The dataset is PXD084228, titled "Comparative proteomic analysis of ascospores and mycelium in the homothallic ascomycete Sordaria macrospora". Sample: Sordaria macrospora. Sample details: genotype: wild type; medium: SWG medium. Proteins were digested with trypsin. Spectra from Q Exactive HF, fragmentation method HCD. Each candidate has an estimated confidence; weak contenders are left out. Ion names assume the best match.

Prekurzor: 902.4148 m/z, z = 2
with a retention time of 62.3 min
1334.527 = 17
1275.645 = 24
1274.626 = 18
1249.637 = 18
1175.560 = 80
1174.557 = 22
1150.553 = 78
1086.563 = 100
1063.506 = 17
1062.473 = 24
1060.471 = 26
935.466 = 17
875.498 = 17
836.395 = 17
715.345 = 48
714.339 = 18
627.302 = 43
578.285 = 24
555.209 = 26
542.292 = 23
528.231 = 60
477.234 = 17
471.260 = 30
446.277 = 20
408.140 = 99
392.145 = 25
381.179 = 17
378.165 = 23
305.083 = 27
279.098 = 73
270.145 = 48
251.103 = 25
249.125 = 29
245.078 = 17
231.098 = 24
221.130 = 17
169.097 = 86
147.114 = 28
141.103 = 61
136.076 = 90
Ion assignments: {"y1+": 147.114, "y3+": 446.277, "y6+": 836.395, "y7+": 935.466, "y9+": 1150.553, "y10+": 1249.637, "b2+": 279.098, "b3+": 408.140, "b4+": 555.209, "y9-CH4SO+": 1086.563, "a2+": 251.103, "internal-DEF": 392.145, "imm. Y": 136.076}
Sequences that fit:
1. YDEFVSQVQM[+15.9949]DWIK [99%]
Elemental formula: C82H118N18O26S | Monoisotopic mass: 1802.8185 Da | Error: -1.9 ppm | Share of listed intensity explained: 42% | Backbone bonds with an ion: 8 of 13 | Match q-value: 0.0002 | Protein: Uncharacterized protein (SMACR_08935, A0A8S8ZPW9) | Position in protein: 193-206 | Residues whose order the peaks leave open: Y1-D2, S6-Q7, Q9-D11, W12-I13